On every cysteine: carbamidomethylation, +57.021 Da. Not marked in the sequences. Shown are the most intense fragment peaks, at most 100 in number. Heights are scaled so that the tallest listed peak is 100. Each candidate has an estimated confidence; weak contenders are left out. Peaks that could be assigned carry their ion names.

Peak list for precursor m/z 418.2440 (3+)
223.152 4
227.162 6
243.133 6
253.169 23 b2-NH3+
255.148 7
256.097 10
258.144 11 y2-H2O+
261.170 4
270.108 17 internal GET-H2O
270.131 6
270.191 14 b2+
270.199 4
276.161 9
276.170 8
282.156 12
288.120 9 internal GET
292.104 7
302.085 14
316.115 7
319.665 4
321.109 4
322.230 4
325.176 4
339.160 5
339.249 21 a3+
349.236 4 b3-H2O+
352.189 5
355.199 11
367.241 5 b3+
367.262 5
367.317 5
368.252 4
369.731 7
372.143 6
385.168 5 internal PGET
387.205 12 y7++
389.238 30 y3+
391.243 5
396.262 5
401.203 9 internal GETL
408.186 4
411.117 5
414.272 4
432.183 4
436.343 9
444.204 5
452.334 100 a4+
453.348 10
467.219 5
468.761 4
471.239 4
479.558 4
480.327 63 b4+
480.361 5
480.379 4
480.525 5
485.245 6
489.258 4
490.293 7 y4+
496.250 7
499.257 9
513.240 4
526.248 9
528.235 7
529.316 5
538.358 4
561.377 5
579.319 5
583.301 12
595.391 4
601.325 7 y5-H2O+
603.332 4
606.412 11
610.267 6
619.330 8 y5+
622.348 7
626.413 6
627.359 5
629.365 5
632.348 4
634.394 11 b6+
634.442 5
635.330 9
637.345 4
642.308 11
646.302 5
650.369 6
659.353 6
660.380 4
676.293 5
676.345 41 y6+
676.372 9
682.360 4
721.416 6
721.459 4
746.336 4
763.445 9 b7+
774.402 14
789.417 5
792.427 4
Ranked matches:
1. LRPLPGETLEK, 99%
Modifications: none
Calculated mass: 1251.7187 Da
Error: -6.8 ppm
Intensity explained: 46%
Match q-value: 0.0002

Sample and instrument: The sample: extract: PBS wash with protease inhibitors. Digestion enzyme: trypsin. The peptides were measured on timsTOF Pro.